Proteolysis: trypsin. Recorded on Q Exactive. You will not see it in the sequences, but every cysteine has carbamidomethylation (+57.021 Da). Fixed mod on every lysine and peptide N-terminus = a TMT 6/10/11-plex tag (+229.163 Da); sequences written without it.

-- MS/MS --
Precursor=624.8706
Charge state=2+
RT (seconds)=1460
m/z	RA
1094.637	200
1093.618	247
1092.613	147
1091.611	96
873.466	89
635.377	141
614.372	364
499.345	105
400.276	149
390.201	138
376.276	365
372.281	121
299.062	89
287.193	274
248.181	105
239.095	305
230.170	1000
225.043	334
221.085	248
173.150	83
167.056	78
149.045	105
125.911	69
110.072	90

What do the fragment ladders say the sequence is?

For precursor m/z 624.8706 and charge 2+: neutral mass 1247.727 Da.

b ions read from the N-terminal end; the starting point is a proton (1.007):
b1 287.193: +286.186 = G with the terminal +229.16
b2 400.276: +113.083 = L/I
b3 499.345: +99.069 = V
b4 614.372: +115.027 = D
b6 873.466: +259.094 = a gap that may be C(+57.02) + V, or M + Q (this step gives no order)
How far from the last b ion to MH+ minus water? 357.26 = K(+229.16)

These singly charged ions give only part of the sequence: GLVD<259.094>K. I and L are not distinguished.

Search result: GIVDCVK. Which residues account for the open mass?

259.094 Da is C[+57.0215]V, whose residues add up to 259.099.
Its calculated mass is 1247.731 Da, and the precursor gives 1247.727.

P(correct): 98%
Fragment matches: intact tag 230.170; b1 287.193; a2 372.281; y1 376.276; b2 400.276; b3 499.345; b4 614.372; y3 635.377; b6 873.466